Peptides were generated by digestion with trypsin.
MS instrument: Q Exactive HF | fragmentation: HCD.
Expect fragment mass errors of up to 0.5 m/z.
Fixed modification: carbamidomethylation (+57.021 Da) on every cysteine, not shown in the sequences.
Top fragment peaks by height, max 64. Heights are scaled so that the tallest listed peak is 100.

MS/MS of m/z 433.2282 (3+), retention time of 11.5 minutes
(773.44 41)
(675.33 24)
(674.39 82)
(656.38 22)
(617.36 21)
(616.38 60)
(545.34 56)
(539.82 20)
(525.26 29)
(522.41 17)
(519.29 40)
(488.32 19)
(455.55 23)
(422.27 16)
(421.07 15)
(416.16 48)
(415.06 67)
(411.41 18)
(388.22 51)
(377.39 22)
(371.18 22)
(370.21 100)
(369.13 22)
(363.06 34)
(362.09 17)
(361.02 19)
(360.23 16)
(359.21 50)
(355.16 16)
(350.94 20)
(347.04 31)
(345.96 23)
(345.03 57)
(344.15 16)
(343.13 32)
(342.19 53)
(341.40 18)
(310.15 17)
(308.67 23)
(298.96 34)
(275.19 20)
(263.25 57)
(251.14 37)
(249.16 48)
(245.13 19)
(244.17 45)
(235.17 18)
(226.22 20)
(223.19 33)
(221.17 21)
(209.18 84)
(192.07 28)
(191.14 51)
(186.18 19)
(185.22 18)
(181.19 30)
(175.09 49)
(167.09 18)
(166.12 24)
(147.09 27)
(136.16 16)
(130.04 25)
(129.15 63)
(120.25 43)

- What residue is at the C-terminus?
  Arginine [R].

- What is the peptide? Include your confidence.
  HIHHVESVPSR
Confidence: 99%
Runners-up: none close

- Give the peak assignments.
  175.09 is y(1) | 223.19 is a(2) | 251.14 is b(2) | 263.25 is b(4)++ | 359.21 is y(3) | 370.21 is b(3)-H2O | 371.18 is b(3)-H2O 13C | 377.39 is b(6)++ | 388.22 is b(3) | 421.07 is b(7)++ | 525.26 is b(4) | 545.34 is y(5) | 674.39 is y(6) | 675.33 is y(6) 13C | 773.44 is y(7)

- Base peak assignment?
  That's b(3)-H2O at m/z 370.21, in other words the first 3 residues (HIH), charge 1+ after loss of water.

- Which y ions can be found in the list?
  y1, y3, y5, y6 and y7.

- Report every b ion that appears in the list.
  b2, b3, b4, b6 and b7.

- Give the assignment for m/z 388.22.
  At m/z 388.22 the ion is b(3), which denotes the first 3 residues (HIH), charge 1+.